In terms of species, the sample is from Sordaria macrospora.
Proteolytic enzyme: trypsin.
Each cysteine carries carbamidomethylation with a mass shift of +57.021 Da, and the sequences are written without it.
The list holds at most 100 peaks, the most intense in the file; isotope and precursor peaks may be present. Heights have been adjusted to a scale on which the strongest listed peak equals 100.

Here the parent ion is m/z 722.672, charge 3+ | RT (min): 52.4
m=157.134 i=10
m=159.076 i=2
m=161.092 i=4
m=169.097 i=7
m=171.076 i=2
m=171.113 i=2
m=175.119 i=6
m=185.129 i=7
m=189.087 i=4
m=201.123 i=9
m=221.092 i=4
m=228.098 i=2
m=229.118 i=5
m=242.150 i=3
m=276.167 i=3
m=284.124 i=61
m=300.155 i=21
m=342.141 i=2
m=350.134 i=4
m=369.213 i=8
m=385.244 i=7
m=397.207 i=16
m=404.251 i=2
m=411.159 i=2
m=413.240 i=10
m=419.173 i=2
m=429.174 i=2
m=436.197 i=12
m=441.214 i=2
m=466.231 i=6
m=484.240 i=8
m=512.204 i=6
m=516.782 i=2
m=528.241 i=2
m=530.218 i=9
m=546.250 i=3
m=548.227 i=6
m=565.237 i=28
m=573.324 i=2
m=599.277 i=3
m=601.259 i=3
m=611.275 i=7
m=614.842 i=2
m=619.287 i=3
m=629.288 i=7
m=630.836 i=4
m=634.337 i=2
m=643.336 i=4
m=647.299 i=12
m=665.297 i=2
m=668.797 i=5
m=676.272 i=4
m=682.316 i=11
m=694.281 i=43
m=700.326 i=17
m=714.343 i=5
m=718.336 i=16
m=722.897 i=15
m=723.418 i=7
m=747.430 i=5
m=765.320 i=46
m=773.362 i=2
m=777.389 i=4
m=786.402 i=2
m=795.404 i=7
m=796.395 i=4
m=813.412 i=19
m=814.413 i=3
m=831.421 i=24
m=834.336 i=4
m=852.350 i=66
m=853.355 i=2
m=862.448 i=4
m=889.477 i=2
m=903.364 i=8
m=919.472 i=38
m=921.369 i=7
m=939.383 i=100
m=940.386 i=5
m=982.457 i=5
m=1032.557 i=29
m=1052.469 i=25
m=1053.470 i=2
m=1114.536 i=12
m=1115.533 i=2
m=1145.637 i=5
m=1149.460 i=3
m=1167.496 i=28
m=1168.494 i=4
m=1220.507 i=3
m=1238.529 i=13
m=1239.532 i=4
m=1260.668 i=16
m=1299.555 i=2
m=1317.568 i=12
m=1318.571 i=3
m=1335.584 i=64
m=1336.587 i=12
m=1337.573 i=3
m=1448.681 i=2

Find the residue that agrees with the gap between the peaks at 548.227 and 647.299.
The two peaks differ by 99.072; this matches valine (V), residue mass 99.068.

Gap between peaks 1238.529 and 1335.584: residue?
The two peaks differ by 97.055; this matches proline (P), residue mass 97.053.

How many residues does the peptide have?
Number of residues: 22.

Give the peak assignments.
  939.38 y_8
  852.35 y_7
  1335.58 y_12
  284.12 int PAD
  765.32 y_6
  694.28 y_5
  1167.50 y_10
  565.24 y_4
  1052.47 y_9
  831.42 b_10
  813.41 b_10-H2O
  700.33 b_9-H2O
  718.34 b_9
  397.21 int LPAD
  1238.53 y_11
  1114.54 b_13
  647.30 b_8
  1317.57 y_12-H2O
  436.20 y_3
  1336.59 y_12 M+1
  530.22 b_7-H2O
  201.12 int LS
  484.24 int PADLS
  169.10 int PA
  921.37 y_8-H2O
  629.29 b_8-H2O
  548.23 b_7
  175.12 y_1
  940.39 y_8 M+1
  229.12 int DL
  1168.49 y_10 M+1
  1239.53 y_11 M+1
  834.34 y_7-H2O
  189.09 b_2
  161.09 a_2
  676.27 y_5-H2O
  276.17 y_2
  242.15 int AVA
  1318.57 y_12-H2O M+1
  814.41 b_10-H2O M+1
  419.17 y_3-NH3
  853.36 y_7 M+1
  171.11 int AV
  171.08 b_2-H2O
  1115.53 b_13 M+1
  1053.47 y_9 M+1
  159.08 int SA

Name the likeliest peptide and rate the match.
TSSGGSAVALPADLSSAEECTR (99%)
Looks chimeric with: AIDILGDITEKEK (2+), giving b_2 185.13, b_3 300.16, y_3 404.25, b_4 413.24, y_5 634.34, y_7 862.45, y_8 919.47, y_9 1032.56, y_10 1145.64, y_11 1260.67